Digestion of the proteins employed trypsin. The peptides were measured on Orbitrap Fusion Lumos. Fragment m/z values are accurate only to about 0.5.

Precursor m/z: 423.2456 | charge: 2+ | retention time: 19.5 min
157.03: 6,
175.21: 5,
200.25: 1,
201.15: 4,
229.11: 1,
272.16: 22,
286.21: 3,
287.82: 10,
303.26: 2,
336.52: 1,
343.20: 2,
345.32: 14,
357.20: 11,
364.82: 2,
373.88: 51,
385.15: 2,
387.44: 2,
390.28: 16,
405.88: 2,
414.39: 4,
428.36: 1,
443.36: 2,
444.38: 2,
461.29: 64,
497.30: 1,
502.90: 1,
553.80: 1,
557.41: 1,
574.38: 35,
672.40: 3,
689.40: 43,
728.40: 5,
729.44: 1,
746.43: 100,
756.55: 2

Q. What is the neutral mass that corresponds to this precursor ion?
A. M = (m/z − 1.00728) × 2 = 844.477 Da.

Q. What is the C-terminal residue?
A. That is arginine (R).

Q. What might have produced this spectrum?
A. VGDIASKR
Assignment confidence: almost certain

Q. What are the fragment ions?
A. [(746.43, "y7"), (461.29, "y4"), (373.88, "y7++"), (689.40, "y6"), (574.38, "y5"), (272.16, "b3"), (390.28, "y3"), (345.32, "y6++"), (357.20, "a4"), (287.82, "y5++"), (175.21, "y1"), (728.40, "y7-H2O"), (414.39, "p-H2O++"), (286.21, "y2-NH3"), (672.40, "y6-NH3"), (303.26, "y2"), (443.36, "y4-H2O"), (364.82, "y7-H2O++")]

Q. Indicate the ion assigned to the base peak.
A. It is y7 at m/z 746.43: the last 7 residues (GDIASKR), charge 1+.

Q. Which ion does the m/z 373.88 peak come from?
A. Ion: y7++. m/z: 373.88. Corresponds to the last 7 residues (GDIASKR), charge 2+.

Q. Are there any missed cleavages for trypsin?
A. 1 left uncut: after K7.